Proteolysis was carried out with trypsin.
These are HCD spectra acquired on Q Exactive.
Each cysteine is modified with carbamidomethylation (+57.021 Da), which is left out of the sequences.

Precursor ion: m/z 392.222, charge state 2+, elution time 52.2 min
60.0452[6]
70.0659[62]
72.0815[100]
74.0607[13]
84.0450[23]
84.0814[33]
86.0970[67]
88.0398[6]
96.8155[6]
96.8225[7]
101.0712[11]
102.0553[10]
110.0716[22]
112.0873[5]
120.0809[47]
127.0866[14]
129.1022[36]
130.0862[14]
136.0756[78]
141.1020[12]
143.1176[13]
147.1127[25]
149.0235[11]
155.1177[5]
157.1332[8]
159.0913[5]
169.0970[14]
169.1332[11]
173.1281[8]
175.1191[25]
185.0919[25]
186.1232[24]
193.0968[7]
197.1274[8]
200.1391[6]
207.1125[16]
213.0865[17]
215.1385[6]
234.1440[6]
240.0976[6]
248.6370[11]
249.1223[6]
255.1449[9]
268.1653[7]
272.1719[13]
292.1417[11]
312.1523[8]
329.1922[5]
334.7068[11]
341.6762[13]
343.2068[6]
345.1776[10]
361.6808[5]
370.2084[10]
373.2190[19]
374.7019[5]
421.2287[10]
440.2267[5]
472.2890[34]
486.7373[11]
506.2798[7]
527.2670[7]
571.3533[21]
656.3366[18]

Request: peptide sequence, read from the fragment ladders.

Precursor record: m/z 392.222 | charge 2+ | neutral mass 782.429 Da.

y series, C-terminal residue first, counted from water plus a proton (19.018):
y1 175.1191: +156.1013 = R
y2 272.1719: +97.0528 = P
y3 373.2190: +101.0471 = T
y4 472.2890: +99.0700 = V
y5 571.3533: +99.0643 = V
The last y ion falls 212.08 short of MH+, which corresponds to a gap, perhaps D + P

Stepping through the b ions from the N-terminus, beginning from a proton (1.007):
b2 213.0865: +212.0792 = a gap, perhaps D + P
b3 312.1523: +99.0658 = V

The steps fix [212.0792 Da]VVTPR, where a mass stands for residues that they leave open.

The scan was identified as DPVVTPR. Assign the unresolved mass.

212.0792 = DP (calculated 212.080)
The peptide's calculated mass is 782.429 Da.

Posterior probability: 0.99
Peak labels: 175.1191 = y1, 272.1719 = y2, 373.2190 = y3, 472.2890 = y4, 571.3533 = y5, 334.7068 = y6++, 213.0865 = b2, 312.1523 = b3, 255.1449 = y2-NH3, 88.0398 = a1, 185.0919 = a2, 70.0659 = imm P, 72.0815 = imm V, 74.0607 = imm T, 112.0873 = imm R-NH3